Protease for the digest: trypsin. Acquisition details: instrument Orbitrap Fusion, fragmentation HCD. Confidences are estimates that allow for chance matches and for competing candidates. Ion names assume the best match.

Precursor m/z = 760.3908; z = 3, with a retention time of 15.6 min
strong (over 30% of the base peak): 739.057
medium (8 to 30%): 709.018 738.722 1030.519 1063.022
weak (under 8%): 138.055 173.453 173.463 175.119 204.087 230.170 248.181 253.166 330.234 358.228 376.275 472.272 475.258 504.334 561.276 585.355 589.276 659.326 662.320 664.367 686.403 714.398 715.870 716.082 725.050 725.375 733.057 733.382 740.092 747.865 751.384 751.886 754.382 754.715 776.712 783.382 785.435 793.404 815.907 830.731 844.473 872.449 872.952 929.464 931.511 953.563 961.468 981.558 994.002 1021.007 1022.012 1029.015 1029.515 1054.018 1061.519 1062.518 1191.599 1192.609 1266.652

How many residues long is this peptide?
15 residues.

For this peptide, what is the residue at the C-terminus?
Lysine [K].

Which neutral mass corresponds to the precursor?
It is 2278.151 Da, since (m/z − 1.00728) × 3 gives that value.

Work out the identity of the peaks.
376.275 -> y1 +K(+229.16), 504.334 -> y2 +Q, 664.367 -> y3 +C(+57.02), 793.404 -> y4 +E, 475.258 -> y5++ +R, 747.865 -> y10++, 783.382 -> y11++ +A, 961.468 -> y14++ +NLE, 358.228 -> b1 +(+229.16)-Q, 472.272 -> b2 +N, 585.355 -> b3 +L, 714.398 -> b4 +E, 785.435 -> b5 +A, 981.558 -> b7 +PV, 715.870 -> y10-CH4SO++, 751.384 -> y11-CH4SO++, 929.464 -> y14-CH4SO++, 1266.652 -> b10-CH4SO, 330.234 -> a1, 686.403 -> a4, 953.563 -> a7, 739.057 -> precursor-CH4SO+++, 754.382 -> precursor-H2O+++, 754.715 -> precursor-NH3+++, 230.170 -> tag ion, 751.886 -> y11-CH4SO++ iso1

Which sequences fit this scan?
(+229.16)-QNLEAPVM(+15.99)SDREC(+57.02)QK(+229.16)
Match confidence: 99%

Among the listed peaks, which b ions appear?
b1, b2, b3, b4, b5 and b7.

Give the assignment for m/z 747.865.
m/z 747.865 is labelled y10++, which refers to the last 10 residues (PVMSDRECQK), charge 2+.

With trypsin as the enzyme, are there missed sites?
1, after R11.